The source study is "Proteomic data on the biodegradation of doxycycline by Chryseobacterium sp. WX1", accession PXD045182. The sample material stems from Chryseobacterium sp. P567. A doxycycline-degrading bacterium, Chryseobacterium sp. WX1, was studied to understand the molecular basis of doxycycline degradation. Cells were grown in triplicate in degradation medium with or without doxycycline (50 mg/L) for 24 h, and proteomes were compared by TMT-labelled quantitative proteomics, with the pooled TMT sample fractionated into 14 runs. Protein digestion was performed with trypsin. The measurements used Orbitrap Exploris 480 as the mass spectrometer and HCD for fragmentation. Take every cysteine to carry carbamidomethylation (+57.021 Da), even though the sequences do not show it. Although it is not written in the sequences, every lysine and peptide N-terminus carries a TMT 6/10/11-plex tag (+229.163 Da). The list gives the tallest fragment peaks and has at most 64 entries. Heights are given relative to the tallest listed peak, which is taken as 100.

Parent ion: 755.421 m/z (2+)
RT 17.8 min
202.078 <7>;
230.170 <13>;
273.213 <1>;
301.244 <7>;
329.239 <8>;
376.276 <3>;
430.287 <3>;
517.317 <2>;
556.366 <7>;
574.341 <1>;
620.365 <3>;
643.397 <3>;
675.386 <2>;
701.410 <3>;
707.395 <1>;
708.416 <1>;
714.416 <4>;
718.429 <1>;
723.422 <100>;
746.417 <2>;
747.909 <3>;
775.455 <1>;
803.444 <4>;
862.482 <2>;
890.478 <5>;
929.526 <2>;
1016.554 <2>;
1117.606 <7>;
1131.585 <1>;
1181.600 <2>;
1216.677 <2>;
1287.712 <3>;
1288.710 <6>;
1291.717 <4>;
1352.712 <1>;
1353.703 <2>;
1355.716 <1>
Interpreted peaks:
376.276 → y1 +K
620.365 → y3 +PM(ox)
707.395 → y4 +S
1181.600 → y9
329.239 → b1 +V
430.287 → b2 +T
517.317 → b3 +S
574.341 → b4 +G
675.386 → b5 +T
803.444 → b6 +Q
890.478 → b7 +S
556.366 → y3-CH4SO
643.397 → y4-CH4SO
929.526 → y7-CH4SO
1016.554 → y8-CH4SO
1117.606 → y9-CH4SO
301.244 → a1
775.455 → a6
862.482 → a7
723.422 → p-CH4SO++
746.417 → p-H2O++
230.170 → cleaved tag
Match: VTSGTQSPM(ox)K, 0.99
Calculated monoisotopic mass: 1508.8274 Da
Explained intensity: 82%
Cleavages seen: 8 of 9
Measured neutral mass: 1508.827 Da